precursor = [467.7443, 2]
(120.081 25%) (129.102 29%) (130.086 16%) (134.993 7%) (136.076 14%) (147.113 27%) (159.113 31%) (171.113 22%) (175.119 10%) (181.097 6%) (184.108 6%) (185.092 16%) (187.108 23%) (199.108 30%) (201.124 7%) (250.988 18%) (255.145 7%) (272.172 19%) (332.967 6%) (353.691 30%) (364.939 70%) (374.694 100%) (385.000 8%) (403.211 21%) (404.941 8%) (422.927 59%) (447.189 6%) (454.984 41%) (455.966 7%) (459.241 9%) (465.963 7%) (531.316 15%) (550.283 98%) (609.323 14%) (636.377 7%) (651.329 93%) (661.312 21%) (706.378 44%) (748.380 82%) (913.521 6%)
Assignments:
- 175.119: y1
- 272.172: y2
- 403.211: y3
- 550.283: y4
- 651.329: y5
- 748.380: y6
- 374.694: y6 2+
- 187.108: b2
- 255.145: y2-NH3
- 159.113: a2
- 171.113: PT-CO internal
- 181.097: PT-H2O internal
- 185.092: SP internal
- 199.108: PT internal
- 120.081: F immonium
Best candidate: VSPTFMPR
Confidence in the match: 99%
Error: -0.2 ppm
Stretches of unproven order: V1-S2

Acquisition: Sample: Homo sapiens. The spectra were recorded with HCD fragmentation.